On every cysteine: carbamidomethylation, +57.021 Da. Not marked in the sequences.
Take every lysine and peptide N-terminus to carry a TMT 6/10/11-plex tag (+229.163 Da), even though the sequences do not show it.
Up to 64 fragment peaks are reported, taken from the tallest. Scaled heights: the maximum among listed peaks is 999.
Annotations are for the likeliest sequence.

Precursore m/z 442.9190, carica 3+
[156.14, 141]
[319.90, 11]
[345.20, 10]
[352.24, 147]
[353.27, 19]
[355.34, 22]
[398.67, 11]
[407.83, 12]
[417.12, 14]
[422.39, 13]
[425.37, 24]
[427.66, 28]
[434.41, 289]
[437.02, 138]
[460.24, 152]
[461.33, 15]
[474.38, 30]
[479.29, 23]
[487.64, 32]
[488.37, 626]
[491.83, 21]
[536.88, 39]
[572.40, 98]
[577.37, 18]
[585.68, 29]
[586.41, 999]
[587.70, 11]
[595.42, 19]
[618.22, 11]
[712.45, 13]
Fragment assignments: 156.14: y1; 352.24: y3; 355.34: y4^2+; 434.41: y6^2+; 491.83: y7^2+; 460.24: b2; 488.37: b5^2+; 536.88: b6^2+; 586.41: b7^2+; 425.37: y6-H2O^2+; 479.29: b5-H2O^2+; 437.02: precursor-H2O^3+; 353.27: y3 isotope; 461.33: b2 isotope
Matches: {"DDASKPVH": "99%"}
PTMs: only the fixed ones
Molecular formula: C52[13C]8H97N13[15N]2O18
Calculated monoisotopic mass: 1325.7345 Da
Precursor error: +0.5 ppm
Cleavages seen: 6 of 7
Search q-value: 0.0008
Protein match: Large ribosomal subunit protein uL3 (Rpl3, P27659)
Position in protein: 35-42
Organism: Mus musculus
Peptide ends: one end was not made by the enzyme

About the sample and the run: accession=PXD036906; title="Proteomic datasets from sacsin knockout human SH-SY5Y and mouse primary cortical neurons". Biological source: Mus musculus. Lysates acetone precipitated, reduced, alkylated, trypsin digested, TMT labelled and mixed, high pH reversed-phase fractionated into 24 concatenated fractions; nanoLC C18 on Orbitrap Fusion Lumos in SPS-MS3 mode. The peptides result from digestion with trypsin. Fragmentation was done with CID. Fragment tolerance: 0.5 m/z.